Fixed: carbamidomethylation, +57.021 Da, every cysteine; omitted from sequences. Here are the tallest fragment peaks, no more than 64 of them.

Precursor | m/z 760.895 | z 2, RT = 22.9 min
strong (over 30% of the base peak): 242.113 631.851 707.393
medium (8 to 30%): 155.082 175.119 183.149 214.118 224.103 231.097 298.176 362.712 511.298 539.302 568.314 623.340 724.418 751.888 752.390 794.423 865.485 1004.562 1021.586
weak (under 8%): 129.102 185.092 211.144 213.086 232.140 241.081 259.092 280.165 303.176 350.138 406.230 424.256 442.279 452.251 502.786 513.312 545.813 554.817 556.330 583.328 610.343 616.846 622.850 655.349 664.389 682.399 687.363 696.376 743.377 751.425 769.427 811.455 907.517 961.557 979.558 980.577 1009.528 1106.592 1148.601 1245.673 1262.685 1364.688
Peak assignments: internal PG 155.082; y1+ 175.119; internal PL-CO 183.149; internal SP 185.092; internal PL 211.144; internal PGS-H2O 224.103; a2+ 231.097; y2+ 232.140; b2-H2O+ 241.081; internal PGS 242.113; b2+ 259.092; internal SPL-H2O 280.165; internal SPL 298.176; y3+ 303.176; y7++ 362.712; y8++ 406.230; internal PGSPL 452.251; y10-NH3++ 502.786; y10++ 511.298; y5-NH3+ 539.302; y11-H2O++ 545.813; y11++ 554.817; y5+ 556.330; y12++ 583.328; y6-NH3+ 610.343; y13-H2O++ 622.850; y13-NH3++ 623.340; y13++ 631.851; y14-H2O++ 687.363; y14++ 696.376; y7-NH3+ 707.393; y7+ 724.418; parent-H2O++ 751.888; parent-NH3++ 752.390; y8-NH3+ 794.423; y8+ 811.455; y9-NH3+ 907.517; y10-NH3+ 1004.562; y10+ 1021.586; y12-NH3+ 1148.601; y13-NH3+ 1245.673; y13+ 1262.685
Proposed peptides:
#1 EEPGSPLSPAPRAGR, probability 99%
Theoretical neutral mass: 1519.7743 Da | Matched intensity: 81% | Cleavages seen: 11 of 14 | Neutral mass: 1519.775 Da | Order not shown by the fragments: P6-L7, P9-A10, P11-R12

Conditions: Fragmentation used: HCD. The sample consists of synthetic peptides.